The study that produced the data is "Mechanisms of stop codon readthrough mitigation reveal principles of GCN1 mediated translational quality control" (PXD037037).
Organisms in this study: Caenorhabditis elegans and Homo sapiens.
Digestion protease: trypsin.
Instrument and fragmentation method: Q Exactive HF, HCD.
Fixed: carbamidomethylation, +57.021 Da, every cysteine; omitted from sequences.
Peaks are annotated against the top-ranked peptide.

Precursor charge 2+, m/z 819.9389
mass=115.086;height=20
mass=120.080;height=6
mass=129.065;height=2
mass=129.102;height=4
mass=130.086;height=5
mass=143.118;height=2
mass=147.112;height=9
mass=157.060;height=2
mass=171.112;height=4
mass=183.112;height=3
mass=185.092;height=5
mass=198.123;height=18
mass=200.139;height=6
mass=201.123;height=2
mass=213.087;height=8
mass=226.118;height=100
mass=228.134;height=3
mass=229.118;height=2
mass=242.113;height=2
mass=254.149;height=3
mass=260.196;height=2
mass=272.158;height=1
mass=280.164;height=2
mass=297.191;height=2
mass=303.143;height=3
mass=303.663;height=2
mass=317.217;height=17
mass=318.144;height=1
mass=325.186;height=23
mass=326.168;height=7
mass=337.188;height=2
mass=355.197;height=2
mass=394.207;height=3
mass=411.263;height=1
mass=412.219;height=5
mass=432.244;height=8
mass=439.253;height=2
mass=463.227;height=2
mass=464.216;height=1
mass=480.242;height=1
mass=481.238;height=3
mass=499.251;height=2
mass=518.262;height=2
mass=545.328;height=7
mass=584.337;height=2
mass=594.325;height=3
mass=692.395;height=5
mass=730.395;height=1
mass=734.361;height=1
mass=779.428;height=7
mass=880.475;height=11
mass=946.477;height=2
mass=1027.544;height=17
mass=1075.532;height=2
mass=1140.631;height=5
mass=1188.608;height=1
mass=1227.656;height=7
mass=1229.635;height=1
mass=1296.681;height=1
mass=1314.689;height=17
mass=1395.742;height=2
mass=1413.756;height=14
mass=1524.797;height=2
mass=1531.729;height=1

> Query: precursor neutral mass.
Take the m/z, subtract 1.00728, multiply what remains by 2, and you get 1637.863 Da.

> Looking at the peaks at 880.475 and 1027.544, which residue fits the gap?
The observed gap, 147.069, agrees with the residue mass of phenylalanine (F), 147.068.

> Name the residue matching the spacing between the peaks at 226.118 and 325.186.
The two peaks differ by 99.068; this matches valine (V), residue mass 99.068.

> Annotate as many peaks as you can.
ion	m/z
y1 +K	147.11
y2 +L	260.20
y3 +G	317.22
y4 +D	432.24
y5 +L	545.33
y6 +F	692.40
y7 +S	779.43
y8 +T	880.48
y9 +F	1027.54
y10 +I	1140.63
y11 +S	1227.66
y12 +S	1314.69
y13 +V	1413.76
b2 +PQ	226.12
b3 +V	325.19
b4 +S	412.22
b5 +S	499.25
y1-H2O	129.10
y1-NH3	130.09
y12-H2O	1296.68
y13-H2O	1395.74
y14-NH3	1524.80
b4-H2O	394.21
b5-H2O	481.24
b6-H2O	594.33
a2	198.12
a3	297.19
int(GL-CO)	143.12
int(GL)	171.11
int(SI-H2O)	183.11
int(QV-CO)	200.14
int(SI)	201.12
int(QV)	228.13
int(LD)	229.12
imm. F	120.08

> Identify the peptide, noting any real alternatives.
PQVSSIFTSFLDGLK
Assignment confidence: 99%

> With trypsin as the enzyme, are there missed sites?
Count: 0.